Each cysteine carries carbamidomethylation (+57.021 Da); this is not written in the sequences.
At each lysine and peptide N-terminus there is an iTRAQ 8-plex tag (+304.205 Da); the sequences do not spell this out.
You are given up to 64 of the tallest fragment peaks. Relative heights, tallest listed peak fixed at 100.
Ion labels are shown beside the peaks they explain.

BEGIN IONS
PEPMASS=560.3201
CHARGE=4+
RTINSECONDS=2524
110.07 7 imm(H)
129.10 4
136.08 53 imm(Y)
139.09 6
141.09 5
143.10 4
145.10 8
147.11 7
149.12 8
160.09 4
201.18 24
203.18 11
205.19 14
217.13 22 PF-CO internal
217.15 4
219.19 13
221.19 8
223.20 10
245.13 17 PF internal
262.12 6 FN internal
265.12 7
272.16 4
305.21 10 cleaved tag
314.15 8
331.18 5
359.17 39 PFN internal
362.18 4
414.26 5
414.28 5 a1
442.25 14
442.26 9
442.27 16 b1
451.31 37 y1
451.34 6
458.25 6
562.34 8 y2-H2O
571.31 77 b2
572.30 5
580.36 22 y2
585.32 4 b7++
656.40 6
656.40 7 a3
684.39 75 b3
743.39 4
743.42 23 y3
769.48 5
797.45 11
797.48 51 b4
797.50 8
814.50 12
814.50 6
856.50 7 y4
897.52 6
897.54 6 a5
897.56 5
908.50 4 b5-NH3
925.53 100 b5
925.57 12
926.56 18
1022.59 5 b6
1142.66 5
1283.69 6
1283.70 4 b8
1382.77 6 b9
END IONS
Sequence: HELLQPFNVLYEK 0.99
Modifications: only the fixed ones | Formula: C91[13C]14H164N24[15N]2O27 | Calculated mass: 2237.2670 Da | Error: -7.0 ppm | Matched intensity: 67% | Bonds covered: 12 of 12 | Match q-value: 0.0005 | Protein match: Proliferation-associated protein 2G4 (Pa2g4, P50580) | Protein positions: 299-311 | Taxon: Mus musculus | Observed mass: 2237.251 Da | Stretches of unproven order: none

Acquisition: The biological source of the sample is Mus musculus. Sample conditions: material: cultured fibroblast cells; time: 24 h treatment; medium: DMEM with 10% fetal bovine serum; mixed in run: normal NIH-3T3 and Ras-transformed NIH-3T3 cells treated with vehicle (DMSO), geldanamycin, PU-H71 or pochoxime A. Digested with trypsin. Mass spectrometer: TripleTOF 5600.